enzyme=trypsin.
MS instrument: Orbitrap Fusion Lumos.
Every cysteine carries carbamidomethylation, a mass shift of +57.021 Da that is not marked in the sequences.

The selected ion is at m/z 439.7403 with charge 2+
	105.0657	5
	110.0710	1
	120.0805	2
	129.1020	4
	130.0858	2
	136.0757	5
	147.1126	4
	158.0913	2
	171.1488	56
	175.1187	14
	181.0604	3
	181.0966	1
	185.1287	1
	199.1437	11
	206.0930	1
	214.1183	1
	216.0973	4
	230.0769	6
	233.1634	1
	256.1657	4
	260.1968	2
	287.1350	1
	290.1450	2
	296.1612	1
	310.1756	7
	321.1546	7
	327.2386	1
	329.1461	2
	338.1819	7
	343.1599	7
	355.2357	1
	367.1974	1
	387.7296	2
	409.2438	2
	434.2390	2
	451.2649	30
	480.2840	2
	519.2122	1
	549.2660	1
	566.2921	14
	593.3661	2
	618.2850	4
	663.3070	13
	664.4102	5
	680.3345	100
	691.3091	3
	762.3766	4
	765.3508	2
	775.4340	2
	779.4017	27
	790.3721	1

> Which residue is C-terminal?
Arginine, written R.

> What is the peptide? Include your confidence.
VVNDLYR 0.99

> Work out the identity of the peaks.
| m/z | ion |
|---|---|
| 680.33 | y5+ |
| 171.15 | a2+ |
| 451.26 | y3+ |
| 779.40 | y6+ |
| 566.29 | y4+ |
| 175.12 | y1+ |
| 663.31 | y5-NH3+ |
| 199.14 | b2+ |
| 343.16 | int. NDL |
| 338.18 | y2+ |
| 321.15 | y2-NH3+ |
| 230.08 | int. ND |
| 136.08 | Imm-Y |
| 762.38 | y6-NH3+ |
| 434.24 | y3-NH3+ |
| 158.09 | y1-NH3+ |
| 329.15 | int. VND |
| 214.12 | int. VN |
| 549.27 | y4-NH3+ |
| 296.16 | b3-NH3+ |

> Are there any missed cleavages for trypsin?
No, none.